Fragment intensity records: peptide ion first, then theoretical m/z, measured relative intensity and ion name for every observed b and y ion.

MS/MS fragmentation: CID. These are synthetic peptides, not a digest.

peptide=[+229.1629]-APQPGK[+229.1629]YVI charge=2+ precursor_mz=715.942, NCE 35
231.170 2 y2
301.207 44 b1
398.260 2 b2
453.287 18 y6^2
519.329 23 b6^2
526.319 27 b3
565.842 27 y8^2
600.861 55 b7^2
623.371 2 b4
650.395 76 b8^2
680.393 2 b5
751.492 3 y4
808.513 4 y5
905.566 83 y6
1033.624 2 y7
1130.677 100 y8
1200.714 1 b7

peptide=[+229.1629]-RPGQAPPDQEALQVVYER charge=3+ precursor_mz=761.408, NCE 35
334.706 3 b4^2
370.224 8 b5^2
386.271 6 b1
418.751 7 b6^2
467.225 10 y3
489.274 5 y8^2
524.790 100 b8^2
540.346 2 b3
566.293 10 y4
588.820 9 b9^2
653.341 28 b10^2
665.362 12 y5
668.404 5 b4
675.338 2 y11^2
688.860 25 b11^2
723.865 6 y12^2
739.441 18 b5
745.402 18 b12^2
772.391 19 y13^2
793.420 14 y6
809.431 28 b13^2
858.965 19 b14^2
900.450 1 y16^2
906.504 12 y7
908.499 13 b15^2
948.976 6 y17^2
977.541 15 y8
990.031 4 b16^2
1048.574 6 b8
1054.552 16 b17^2
1106.584 6 y9
1234.643 44 y10
1305.675 1 b10
1349.670 2 y11
1446.722 5 y12
1543.775 4 y13

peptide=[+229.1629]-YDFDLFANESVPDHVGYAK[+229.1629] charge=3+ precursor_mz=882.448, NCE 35
376.276 39 y1
383.737 3 y5^2
393.234 1 b1
447.313 19 y2
452.266 31 y6^2
508.260 11 b2
509.780 1 y7^2
558.306 49 y8^2
607.840 7 y9^2
610.376 21 y3
651.356 6 y10^2
655.329 3 b3
667.398 82 y4
715.878 21 y11^2
766.466 40 y5
770.356 46 b4
772.899 18 y12^2
808.418 8 y13^2
903.525 31 y6
938.494 28 y15^2
940.439 24 b14^2
989.973 21 b15^2
996.007 60 y16^2
1018.552 43 y7
1030.508 25 b6
1069.541 12 y17^2
1100.015 12 b17^2
1101.545 24 b7
1115.605 100 y8
1135.534 14 b18^2
1214.673 3 y9
1215.588 19 b8
1301.705 4 y10
1344.631 11 b9
1431.663 8 b10
1530.731 28 b11
1742.811 6 b13
1762.896 3 y14

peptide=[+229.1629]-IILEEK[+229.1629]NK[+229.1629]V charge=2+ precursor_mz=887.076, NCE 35
343.254 24 b1
456.338 28 b2
473.826 12 y4^2
475.344 11 y2
538.347 14 y5^2
569.422 17 b3
589.387 14 y3
592.886 1 b6^2
602.869 4 y6^2
649.908 2 b7^2
659.411 12 y7^2
698.465 33 b4
715.953 26 y8^2
827.508 30 b5
828.537 100 b8^2
946.645 28 y4
1075.688 29 y5
1184.766 14 b6
1204.730 34 y6
1298.808 9 b7
1317.814 29 y7
1430.898 40 y8

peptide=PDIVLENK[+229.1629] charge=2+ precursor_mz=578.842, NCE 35
213.087 17 b2
326.171 45 b3
366.726 4 y4^2
376.276 52 y1
416.260 5 y5^2
425.239 48 b4
472.803 11 y6^2
490.319 85 y2
530.316 27 y7^2
538.324 61 b5
619.361 100 y3
667.366 51 b6
732.445 96 y4
781.409 16 b7
831.514 27 y5
944.598 6 y6

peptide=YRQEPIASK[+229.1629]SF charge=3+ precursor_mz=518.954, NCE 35
166.086 11 y1
253.118 40 y2
337.666 11 b5^2
349.208 6 y4^2
384.726 23 y5^2
394.208 39 b6^2
429.727 37 b7^2
441.268 2 y6^2
448.230 4 b3
473.243 16 b8^2
489.795 7 y7^2
577.273 5 b4
610.376 9 y3
651.872 100 b9^2
674.326 4 b5
695.388 61 b10^2
696.396 15 y10^2
697.408 21 y4
768.445 17 y5
787.410 16 b6
858.447 4 b7
881.529 2 y6

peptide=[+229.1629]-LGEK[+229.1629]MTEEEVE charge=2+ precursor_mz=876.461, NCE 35
343.254 2 b1
509.312 3 b5^2
529.318 4 b3
559.836 5 b6^2
624.357 17 b7^2
688.878 20 b8^2
753.400 100 b9^2
802.934 57 b10^2
886.576 1 b4
1017.617 2 b5
1223.603 3 y8
1247.707 1 b7
1376.750 1 b8
1409.667 4 y10
1505.792 1 b9

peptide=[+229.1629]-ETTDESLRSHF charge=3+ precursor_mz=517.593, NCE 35
166.086 7 y1
273.643 1 y4^2
303.145 3 y2
330.185 3 y5^2
359.213 4 b1
373.701 11 y6^2
390.177 3 y3
438.222 38 y7^2
460.260 7 b2
495.736 74 y8^2
546.278 6 y4
561.308 6 b3
581.301 14 b8^2
596.783 2 y10^2
624.817 23 b9^2
659.362 6 y5
676.335 43 b4
693.347 100 b10^2
746.394 5 y6
805.378 9 b5
875.437 3 y7
892.410 3 b6

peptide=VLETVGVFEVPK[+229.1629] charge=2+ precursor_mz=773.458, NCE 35
342.202 1 b3
376.276 20 y1
443.250 2 b4
473.328 100 y2
474.292 8 y6^2
542.318 7 b5
572.397 22 y3
599.340 2 b6
602.861 2 y9^2
667.382 3 y10^2
698.408 21 b7
701.440 23 y4
845.477 6 b8
848.508 35 y5
947.576 7 y6
974.519 9 b9
1004.598 21 y7
1073.588 56 b10
1103.666 4 y8
1170.641 5 b11
1204.714 1 y9

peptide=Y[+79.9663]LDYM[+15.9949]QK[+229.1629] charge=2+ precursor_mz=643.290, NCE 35
357.121 36 b2
376.276 50 y1
407.720 14 y4^2
465.234 32 y5^2
472.148 17 b3
504.334 56 y2
521.776 7 y6^2
635.211 100 b4
651.370 38 y3
782.247 31 b5
814.433 31 y4
910.305 25 b6
929.460 39 y5